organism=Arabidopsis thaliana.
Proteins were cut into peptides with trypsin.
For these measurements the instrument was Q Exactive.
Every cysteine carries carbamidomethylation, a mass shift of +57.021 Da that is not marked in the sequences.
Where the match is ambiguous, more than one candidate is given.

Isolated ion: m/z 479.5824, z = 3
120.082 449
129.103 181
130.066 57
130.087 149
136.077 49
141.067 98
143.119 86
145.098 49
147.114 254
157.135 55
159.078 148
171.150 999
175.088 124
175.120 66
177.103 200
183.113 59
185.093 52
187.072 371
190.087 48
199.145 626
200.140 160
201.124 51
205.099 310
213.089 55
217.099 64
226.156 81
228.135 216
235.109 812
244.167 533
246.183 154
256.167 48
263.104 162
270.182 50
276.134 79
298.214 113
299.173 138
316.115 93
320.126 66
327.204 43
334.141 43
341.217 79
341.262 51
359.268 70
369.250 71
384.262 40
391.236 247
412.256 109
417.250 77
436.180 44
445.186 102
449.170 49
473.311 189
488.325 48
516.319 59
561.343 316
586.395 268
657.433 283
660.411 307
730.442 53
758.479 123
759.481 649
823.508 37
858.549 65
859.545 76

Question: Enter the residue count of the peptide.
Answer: 13 residues in total.

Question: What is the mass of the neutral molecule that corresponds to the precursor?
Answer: 1435.725 Da, found by subtracting 1.00728 from the m/z and multiplying the difference by 3.

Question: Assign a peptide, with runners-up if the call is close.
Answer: DFGEETTALNIVK
Confidence in the match: almost certain

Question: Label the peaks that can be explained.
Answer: y1 +K at 147.114, y2 +V at 246.183, y3 +I at 359.268, y4 +N at 473.311, y5 +L at 586.395, y6 +A at 657.433, y7 +T at 758.479, b2 +DF at 263.104, b3 +G at 320.126, b4 +E at 449.170, y1-H2O at 129.103, y1-NH3 at 130.087, a2 at 235.109, int. ALN at 299.173, int. GEE at 316.115, int. NIV at 327.204, int. FGE at 334.141, int. ALNI at 412.256, imm(F) at 120.082

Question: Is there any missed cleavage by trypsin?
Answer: None present.

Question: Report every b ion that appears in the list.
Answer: b2, b3 and b4.

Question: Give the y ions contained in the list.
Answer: y1, y2, y3, y4, y5, y6 and y7.